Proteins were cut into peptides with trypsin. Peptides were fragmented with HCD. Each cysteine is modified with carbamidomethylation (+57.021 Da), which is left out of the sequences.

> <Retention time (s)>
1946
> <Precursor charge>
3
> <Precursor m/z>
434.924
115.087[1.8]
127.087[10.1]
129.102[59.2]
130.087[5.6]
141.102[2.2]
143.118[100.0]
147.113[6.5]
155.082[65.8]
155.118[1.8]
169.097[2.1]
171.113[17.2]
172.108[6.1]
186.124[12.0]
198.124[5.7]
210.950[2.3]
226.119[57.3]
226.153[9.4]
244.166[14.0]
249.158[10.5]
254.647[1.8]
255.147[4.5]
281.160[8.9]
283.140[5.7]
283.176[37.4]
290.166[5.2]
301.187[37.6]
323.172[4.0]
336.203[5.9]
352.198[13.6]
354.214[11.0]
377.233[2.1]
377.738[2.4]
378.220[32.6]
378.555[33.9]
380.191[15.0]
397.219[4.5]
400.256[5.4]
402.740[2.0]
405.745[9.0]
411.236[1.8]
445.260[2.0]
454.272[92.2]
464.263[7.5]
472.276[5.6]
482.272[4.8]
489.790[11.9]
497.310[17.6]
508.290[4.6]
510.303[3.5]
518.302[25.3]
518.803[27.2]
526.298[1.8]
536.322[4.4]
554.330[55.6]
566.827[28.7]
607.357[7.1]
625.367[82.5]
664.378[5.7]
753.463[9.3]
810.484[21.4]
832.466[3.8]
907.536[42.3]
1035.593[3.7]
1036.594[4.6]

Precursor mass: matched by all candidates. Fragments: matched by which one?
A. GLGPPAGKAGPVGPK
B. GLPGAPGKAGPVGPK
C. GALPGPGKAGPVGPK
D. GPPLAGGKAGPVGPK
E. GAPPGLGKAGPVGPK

GLPGAPGKAGPVGPK (B).

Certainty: confident
Fragment assignments: 127.087 -> int PG-28, 129.102 -> y(1)-18, 130.087 -> y(1)-17, 141.102 -> int AP-28, 143.118 -> a(2), 147.113 -> y(1), 155.082 -> int PG, 169.097 -> int AP, 171.113 -> b(2), 186.124 -> int GK, 226.119 -> int PGA, 226.153 -> y(2)-18, 244.166 -> y(2), 249.158 -> y(5)^2, 283.140 -> int GAPG, 283.176 -> y(3)-18, 301.187 -> y(3), 323.172 -> int PGAP, 354.214 -> int APGK, 377.233 -> y(8)^2, 378.220 -> y(13)^3, 378.555 -> y(13)^3+i, 380.191 -> int PGAPG, 400.256 -> y(4), 405.745 -> y(9)^2, 411.236 -> int PGKAG, 454.272 -> y(10)^2, 489.790 -> y(11)^2, 497.310 -> y(5), 508.290 -> int PGAPGK, 518.302 -> y(12)^2, 518.803 -> y(12)^2+i, 554.330 -> y(6), 566.827 -> y(13)^2, 625.367 -> y(7), 753.463 -> y(8), 810.484 -> y(9), 907.536 -> y(10), 1035.593 -> y(12), 1036.594 -> y(12)+i